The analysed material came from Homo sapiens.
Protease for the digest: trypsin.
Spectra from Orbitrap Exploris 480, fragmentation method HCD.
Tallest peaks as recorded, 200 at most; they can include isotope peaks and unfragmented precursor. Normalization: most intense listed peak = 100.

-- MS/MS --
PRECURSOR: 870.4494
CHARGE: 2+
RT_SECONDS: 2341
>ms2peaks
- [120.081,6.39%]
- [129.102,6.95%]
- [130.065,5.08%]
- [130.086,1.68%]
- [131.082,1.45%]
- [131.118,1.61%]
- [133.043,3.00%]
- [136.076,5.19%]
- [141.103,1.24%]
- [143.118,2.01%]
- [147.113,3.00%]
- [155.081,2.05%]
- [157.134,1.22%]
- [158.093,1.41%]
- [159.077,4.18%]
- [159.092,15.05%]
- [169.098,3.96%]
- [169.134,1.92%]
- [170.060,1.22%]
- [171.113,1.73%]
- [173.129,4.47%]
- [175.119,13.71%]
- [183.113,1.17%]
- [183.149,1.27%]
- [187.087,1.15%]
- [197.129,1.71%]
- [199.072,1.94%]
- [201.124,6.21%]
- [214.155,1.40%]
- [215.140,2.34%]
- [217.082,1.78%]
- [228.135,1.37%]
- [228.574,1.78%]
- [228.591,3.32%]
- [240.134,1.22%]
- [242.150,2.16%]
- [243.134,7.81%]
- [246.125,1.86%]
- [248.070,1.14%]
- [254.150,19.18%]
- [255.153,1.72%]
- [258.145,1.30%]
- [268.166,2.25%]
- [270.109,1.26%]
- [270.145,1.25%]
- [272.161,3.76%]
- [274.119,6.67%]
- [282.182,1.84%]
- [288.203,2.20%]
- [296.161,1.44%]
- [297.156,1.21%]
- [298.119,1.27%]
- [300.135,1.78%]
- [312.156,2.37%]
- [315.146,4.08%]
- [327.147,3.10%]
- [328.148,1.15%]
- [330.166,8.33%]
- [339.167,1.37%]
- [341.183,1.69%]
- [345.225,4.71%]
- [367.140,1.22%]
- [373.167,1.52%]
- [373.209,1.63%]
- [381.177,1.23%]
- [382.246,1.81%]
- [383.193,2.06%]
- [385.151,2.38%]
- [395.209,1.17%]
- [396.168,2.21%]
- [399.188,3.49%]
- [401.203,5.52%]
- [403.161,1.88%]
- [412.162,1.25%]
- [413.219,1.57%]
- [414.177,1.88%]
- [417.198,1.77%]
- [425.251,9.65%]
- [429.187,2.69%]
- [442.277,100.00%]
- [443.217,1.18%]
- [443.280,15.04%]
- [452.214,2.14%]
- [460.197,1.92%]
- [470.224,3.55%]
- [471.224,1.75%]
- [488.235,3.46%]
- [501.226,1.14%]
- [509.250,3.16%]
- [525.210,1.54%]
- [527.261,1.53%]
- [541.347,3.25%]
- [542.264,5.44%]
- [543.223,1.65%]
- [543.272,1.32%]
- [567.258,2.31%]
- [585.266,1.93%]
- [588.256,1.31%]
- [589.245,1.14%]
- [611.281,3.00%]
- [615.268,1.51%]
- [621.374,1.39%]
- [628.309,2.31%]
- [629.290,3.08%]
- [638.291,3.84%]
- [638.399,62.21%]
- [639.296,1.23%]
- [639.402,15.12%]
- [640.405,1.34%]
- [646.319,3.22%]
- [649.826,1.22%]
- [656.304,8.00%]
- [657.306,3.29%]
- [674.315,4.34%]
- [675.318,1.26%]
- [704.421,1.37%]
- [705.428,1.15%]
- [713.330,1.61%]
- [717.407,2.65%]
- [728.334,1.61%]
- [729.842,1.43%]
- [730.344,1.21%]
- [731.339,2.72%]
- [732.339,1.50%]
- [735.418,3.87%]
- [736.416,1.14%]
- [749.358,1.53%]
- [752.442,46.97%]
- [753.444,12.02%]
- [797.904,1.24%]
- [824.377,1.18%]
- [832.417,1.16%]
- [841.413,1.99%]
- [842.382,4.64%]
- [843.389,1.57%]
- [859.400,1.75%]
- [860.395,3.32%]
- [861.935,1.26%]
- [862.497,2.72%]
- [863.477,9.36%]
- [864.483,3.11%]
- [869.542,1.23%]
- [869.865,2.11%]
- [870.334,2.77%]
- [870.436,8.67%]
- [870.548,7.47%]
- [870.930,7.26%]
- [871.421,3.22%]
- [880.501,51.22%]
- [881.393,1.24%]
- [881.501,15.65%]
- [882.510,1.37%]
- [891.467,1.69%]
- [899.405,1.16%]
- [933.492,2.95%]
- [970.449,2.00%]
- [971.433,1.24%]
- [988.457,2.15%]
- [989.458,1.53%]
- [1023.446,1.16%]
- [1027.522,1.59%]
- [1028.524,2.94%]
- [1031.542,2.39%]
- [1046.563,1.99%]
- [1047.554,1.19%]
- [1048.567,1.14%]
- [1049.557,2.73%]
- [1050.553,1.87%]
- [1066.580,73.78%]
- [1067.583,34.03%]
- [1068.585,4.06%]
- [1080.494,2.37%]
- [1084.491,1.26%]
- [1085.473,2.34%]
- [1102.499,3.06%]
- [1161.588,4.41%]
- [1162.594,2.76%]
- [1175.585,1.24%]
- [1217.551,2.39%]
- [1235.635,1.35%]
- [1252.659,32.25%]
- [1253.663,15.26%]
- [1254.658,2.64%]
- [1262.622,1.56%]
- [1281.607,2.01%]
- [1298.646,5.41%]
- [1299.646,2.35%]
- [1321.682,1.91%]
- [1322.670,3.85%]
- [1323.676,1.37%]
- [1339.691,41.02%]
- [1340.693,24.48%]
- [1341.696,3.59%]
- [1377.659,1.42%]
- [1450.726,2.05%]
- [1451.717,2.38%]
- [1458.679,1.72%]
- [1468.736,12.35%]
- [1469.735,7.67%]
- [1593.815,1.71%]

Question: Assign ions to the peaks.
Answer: 175.119 is y(1)+, 288.203 is y(2)+, 345.225 is y(3)+, 442.277 is y(4)+, 541.347 is y(5)+, 638.399 is y(6)+, 752.442 is y(7)+, 880.501 is y(8)+, 1066.580 is y(9)+, 1252.659 is y(10)+, 1339.691 is y(11)+, 1468.736 is y(12)+, 159.077 is b(2)+, 272.161 is b(3)+, 401.203 is b(4)+, 488.235 is b(5)+, 674.315 is b(6)+, 860.395 is b(7)+, 988.457 is b(8)+, 1102.499 is b(9)+, 158.093 is y(1)-NH3+, 425.251 is y(4)-NH3+, 621.374 is y(6)-NH3+, 735.418 is y(7)-NH3+, 863.477 is y(8)-NH3+, 1049.557 is y(9)-NH3+, 1235.635 is y(10)-NH3+, 1321.682 is y(11)-H2O+, 1322.670 is y(11)-NH3+, 1450.726 is y(12)-H2O+, 1451.717 is y(12)-NH3+, 254.150 is b(3)-H2O+, 383.193 is b(4)-H2O+, 470.224 is b(5)-H2O+, 656.304 is b(6)-H2O+, 842.382 is b(7)-H2O+, 970.449 is b(8)-H2O+, 971.433 is b(8)-NH3+, 1084.491 is b(9)-H2O+, 1085.473 is b(9)-NH3+, 1377.659 is b(12)-H2O+, 131.082 is a(2)+, 373.209 is a(4)+, 646.319 is a(6)+, 861.935 is prec-NH3++, 143.118 is int GL-CO, 155.081 is int PG, 169.134 is int PV-CO, 171.113 is int GL, 173.129 is int SL-CO, 183.113 is int SL-H2O, 197.129 is int PV, 199.072 is int ES-H2O, 201.124 is int SL, 215.140 is int LE-CO, 217.082 is int ES, 243.134 is int LE, 246.125 is int SW-CO, 268.166 is int PGL, 274.119 is int SW, 312.156 is int SLE-H2O, 315.146 is int WQ, 330.166 is int SLE, 373.167 is int WW, 385.151 is int ESW-H2O, 403.161 is int ESW, 417.198 is int SLES, 429.187 is int WQN, 460.197 is int SWW, 501.226 is int WWQ, 588.256 is int SWWQ, 589.245 is int ESWW, 615.268 is int WWQN, 159.092 is imm. W, 255.153 is b(3)-H2O+ isotope, 443.280 is y(4)+ isotope, 471.224 is b(5)-H2O+ isotope, 639.402 is y(6)+ isotope, 640.405 is y(6)+ 2nd isotope, 657.306 is b(6)-H2O+ isotope, 675.318 is b(6)+ isotope, 736.416 is y(7)-NH3+ isotope, 753.444 is y(7)+ isotope, 843.389 is b(7)-H2O+ isotope, 864.483 is y(8)-NH3+ isotope, 881.501 is y(8)+ isotope, 882.510 is y(8)+ 2nd isotope, 989.458 is b(8)+ isotope, 1050.553 is y(9)-NH3+ isotope, 1067.583 is y(9)+ isotope, 1068.585 is y(9)+ 2nd isotope, 1253.663 is y(10)+ isotope, 1254.658 is y(10)+ 2nd isotope, 1323.676 is y(11)-NH3+ isotope, 1340.693 is y(11)+ isotope, 1341.696 is y(11)+ 2nd isotope, 1469.735 is y(12)+ isotope

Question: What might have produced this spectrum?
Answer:
- ASLESWWQNPVPGLR: 0.99

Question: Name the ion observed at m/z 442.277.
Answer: The peak at m/z 442.277 comes from y(4)+, that is, the last 4 residues (PGLR), charge 1+.

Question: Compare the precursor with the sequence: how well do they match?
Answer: Referenced to the computed m/z of 870.4468, the error is +3.0 ppm.

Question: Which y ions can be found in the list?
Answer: y1, y2, y3, y4, y5, y6, y7, y8, y9, y10, y11 and y12.